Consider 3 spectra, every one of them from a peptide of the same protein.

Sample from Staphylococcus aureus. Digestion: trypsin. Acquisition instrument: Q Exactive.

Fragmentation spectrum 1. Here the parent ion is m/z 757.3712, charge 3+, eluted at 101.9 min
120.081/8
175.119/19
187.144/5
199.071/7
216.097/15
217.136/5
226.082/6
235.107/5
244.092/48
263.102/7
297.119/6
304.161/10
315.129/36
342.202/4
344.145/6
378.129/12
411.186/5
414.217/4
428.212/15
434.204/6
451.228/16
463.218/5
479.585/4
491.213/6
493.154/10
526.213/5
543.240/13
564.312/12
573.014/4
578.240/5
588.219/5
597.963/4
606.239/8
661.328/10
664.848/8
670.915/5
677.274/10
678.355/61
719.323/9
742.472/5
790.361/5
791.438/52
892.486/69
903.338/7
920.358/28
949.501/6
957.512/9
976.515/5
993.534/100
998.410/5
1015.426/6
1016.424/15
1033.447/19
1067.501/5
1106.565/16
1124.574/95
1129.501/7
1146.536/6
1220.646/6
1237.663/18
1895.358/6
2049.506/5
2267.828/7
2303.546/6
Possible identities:
1. NEALDFDDLIMTTINLFER | very strong, 99%
Assigned peaks: 120.08 -> imm(F), 175.12 -> y1, 216.10 -> a2, 226.08 -> b2-H2O, 235.11 -> int(DF-CO), 244.09 -> b2, 263.10 -> int(DF), 297.12 -> b3-H2O, 304.16 -> y2, 315.13 -> b3, 342.20 -> int(DLI), 344.15 -> int(DDL), 378.13 -> int(DFD), 411.19 -> b4-NH3, 428.21 -> b4, 434.20 -> y3-NH3, 451.23 -> y3, 491.21 -> int(LDFD), 493.15 -> int(DFDD), 526.21 -> b5-NH3, 543.24 -> b5, 564.31 -> y4, 661.33 -> y5-NH3, 678.36 -> y5, 791.44 -> y6, 892.49 -> y7, 903.34 -> b8-NH3, 920.36 -> b8, 976.52 -> y8-NH3, 993.53 -> y8, 1015.43 -> b9-H2O, 1016.42 -> b9-NH3, 1033.45 -> b9, 1106.57 -> y9-H2O, 1124.57 -> y9, 1129.50 -> b10-NH3, 1146.54 -> b10, 1237.66 -> y10

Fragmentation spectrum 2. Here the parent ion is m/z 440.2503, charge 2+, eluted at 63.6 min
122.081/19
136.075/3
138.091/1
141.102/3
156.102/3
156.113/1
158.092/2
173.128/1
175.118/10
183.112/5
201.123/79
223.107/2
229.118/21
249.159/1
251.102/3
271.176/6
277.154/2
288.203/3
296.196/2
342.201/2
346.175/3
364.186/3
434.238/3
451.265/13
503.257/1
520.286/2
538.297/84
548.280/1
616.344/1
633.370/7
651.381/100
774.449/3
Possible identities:
1. DLLSYLR | very strong, 99%
Assigned peaks: 136.08 -> imm(Y), 158.09 -> y1-NH3, 175.12 -> y1, 201.12 -> a2, 223.11 -> int(SY-CO), 229.12 -> b2, 249.16 -> int(YL-CO), 251.10 -> int(SY), 271.18 -> y2-NH3, 277.15 -> int(YL), 288.20 -> y2, 342.20 -> b3, 346.18 -> int(LSY-H2O), 364.19 -> int(LSY), 434.24 -> y3-NH3, 451.27 -> y3, 520.29 -> y4-H2O, 538.30 -> y4, 633.37 -> y5-H2O, 651.38 -> y5

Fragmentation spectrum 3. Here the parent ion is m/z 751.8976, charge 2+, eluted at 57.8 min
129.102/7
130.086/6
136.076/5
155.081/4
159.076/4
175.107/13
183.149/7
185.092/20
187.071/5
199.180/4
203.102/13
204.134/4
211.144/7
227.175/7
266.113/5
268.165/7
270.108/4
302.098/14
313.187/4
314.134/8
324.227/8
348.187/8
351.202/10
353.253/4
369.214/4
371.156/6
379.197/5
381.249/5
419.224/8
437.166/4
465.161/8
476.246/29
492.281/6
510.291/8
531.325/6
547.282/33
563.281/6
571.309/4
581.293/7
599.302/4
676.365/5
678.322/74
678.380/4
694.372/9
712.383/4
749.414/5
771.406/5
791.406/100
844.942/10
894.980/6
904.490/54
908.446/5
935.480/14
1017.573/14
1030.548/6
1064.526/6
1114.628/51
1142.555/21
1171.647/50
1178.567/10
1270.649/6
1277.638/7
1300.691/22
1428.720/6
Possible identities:
1. TTEGPLLIMAGAGSGK | very strong, 99%
Assigned peaks: 129.10 -> y1-H2O, 130.09 -> y1-NH3, 155.08 -> int(GP), 175.11 -> a2, 183.15 -> int(PL-CO), 185.09 -> b2-H2O, 199.18 -> int(LL-CO), 203.10 -> b2, 204.13 -> y2, 211.14 -> int(PL), 227.18 -> int(LL), 268.17 -> int(GPL), 314.13 -> b3-H2O, 324.23 -> int(PLL), 348.19 -> y4, 371.16 -> b4-H2O, 381.25 -> int(GPLL), 419.22 -> y5, 476.25 -> y6, 547.28 -> y7, 571.31 -> a6, 581.29 -> b6-H2O, 599.30 -> b6, 678.32 -> y8, 694.37 -> b7-H2O, 712.38 -> b7, 791.41 -> y9, 904.49 -> y10, 1017.57 -> y11, 1114.63 -> y12, 1171.65 -> y13, 1300.69 -> y14
Another precursor seems to contribute: DADYVFLGTKPHDFDALATR (3+, m/z 751.37): 187.07 -> b2, 302.10 -> b3, 465.16 -> b4, 531.33 -> y5, 908.45 -> y8, 1142.56 -> y10, 1270.65 -> y11, 1428.72 -> y13

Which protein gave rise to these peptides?
ATP-dependent DNA helicase PcrA (pcrA, P64318).

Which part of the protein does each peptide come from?
TTEGPLLIMAGAGSGK (18-33), NEALDFDDLIMTTINLFER (183-201), DLLSYLR (389-395).

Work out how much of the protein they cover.
The covered part amounts to 42 of 730 residues (6%).